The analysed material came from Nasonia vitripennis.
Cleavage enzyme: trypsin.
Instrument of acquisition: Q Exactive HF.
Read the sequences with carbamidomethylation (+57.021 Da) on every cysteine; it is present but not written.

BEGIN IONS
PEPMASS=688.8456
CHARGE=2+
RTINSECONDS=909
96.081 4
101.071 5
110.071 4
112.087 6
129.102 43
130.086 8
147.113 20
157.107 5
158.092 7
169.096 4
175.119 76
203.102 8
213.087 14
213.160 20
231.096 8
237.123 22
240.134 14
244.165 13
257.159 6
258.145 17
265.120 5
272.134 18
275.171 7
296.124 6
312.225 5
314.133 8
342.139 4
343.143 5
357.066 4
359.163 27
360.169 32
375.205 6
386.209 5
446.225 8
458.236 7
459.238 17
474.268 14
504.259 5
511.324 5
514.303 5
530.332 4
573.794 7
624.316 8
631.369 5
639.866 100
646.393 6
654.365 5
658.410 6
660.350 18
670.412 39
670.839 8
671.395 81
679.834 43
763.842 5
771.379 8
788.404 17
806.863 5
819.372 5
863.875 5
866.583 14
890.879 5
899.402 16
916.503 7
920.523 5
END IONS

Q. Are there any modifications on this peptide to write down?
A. No reportable modification.

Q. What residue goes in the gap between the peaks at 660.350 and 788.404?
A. The residue matching the gap of 128.054 is glutamine (Q), residue mass 128.059.

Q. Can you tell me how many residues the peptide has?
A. It contains 11 residues.

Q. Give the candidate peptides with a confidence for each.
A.
* ETTEKQWAQQK, 99%

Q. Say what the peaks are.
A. imm Q 101.071; y(1)-H2O 129.102; y(1)-NH3 130.086; y(1) 147.113; a(2) 203.102; b(2)-H2O 213.087; b(2) 231.096; y(2)-H2O 257.159; y(2)-NH3 258.145; y(2) 275.171; b(3)-H2O 314.133; y(3)-NH3 386.209; y(4) 474.268; y(9)++ 573.794; y(10)++ 624.316; y(5) 660.350; prec-H2O++ 679.834; y(6)-NH3 771.379; y(6) 788.404; y(7) 916.503

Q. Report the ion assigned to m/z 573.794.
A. Ion: y(9)++. m/z: 573.794. Corresponds to the last 9 residues (TEKQWAQQK), charge 2+.

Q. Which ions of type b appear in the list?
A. b2.